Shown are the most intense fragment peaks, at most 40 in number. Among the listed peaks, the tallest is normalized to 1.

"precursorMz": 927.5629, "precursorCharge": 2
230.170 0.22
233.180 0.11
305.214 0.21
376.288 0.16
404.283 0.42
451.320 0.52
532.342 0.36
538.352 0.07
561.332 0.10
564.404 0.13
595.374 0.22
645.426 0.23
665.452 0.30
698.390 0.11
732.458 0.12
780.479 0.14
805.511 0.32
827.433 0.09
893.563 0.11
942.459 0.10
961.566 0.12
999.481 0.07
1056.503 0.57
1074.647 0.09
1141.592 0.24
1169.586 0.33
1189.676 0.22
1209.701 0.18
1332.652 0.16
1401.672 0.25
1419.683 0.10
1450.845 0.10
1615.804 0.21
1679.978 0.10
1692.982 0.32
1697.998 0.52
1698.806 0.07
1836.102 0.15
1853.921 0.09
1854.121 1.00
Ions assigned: 451.320 y1 +K[TMTpro]; 564.404 y2 +L; 665.452 y3 +T; 780.479 y4 +D; 893.563 y5 +L; 1209.701 y8 +STQ; 1450.845 y10 +QI; 404.283 b1 +[TMTpro]-V; 532.342 b2 +Q; 645.426 b3 +I; 732.458 b4 +S; 961.566 b6 +TQ; 1074.647 b7 +L; 1189.676 b8 +D; 376.288 a1; 1854.121 prec; 305.214 cleaved tag
Sequences that fit:
  [TMTpro]-VQISTQLDTLK[TMTpro] (high, 99%)
Mods: a TMTpro tag on the N-terminus and a TMTpro tag on K11
Molecular formula: C70[13C]14H146N16[15N]4O25
Calculated mass: 1853.1119 Da
Precursor error: -0.4 ppm
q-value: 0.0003
From protein: Microtubule-actin cross-linking factor 1 isoform X1 (MACF1, A0A9F2QZF6)
Taxon: Python bivittatus

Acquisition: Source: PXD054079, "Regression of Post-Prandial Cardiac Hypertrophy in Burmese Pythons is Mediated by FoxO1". Sampled organism(s): Python bivittatus. Conditions of this sample: material: heart ventricle tissue; mixed: pooled feeding timepoints (TMT multiplex). Digestion was done with trypsin. Source instrument: Q Exactive HF-X. Multiply charged fragments may be listed at their singly charged m/z, since the data were charge-deconvoluted.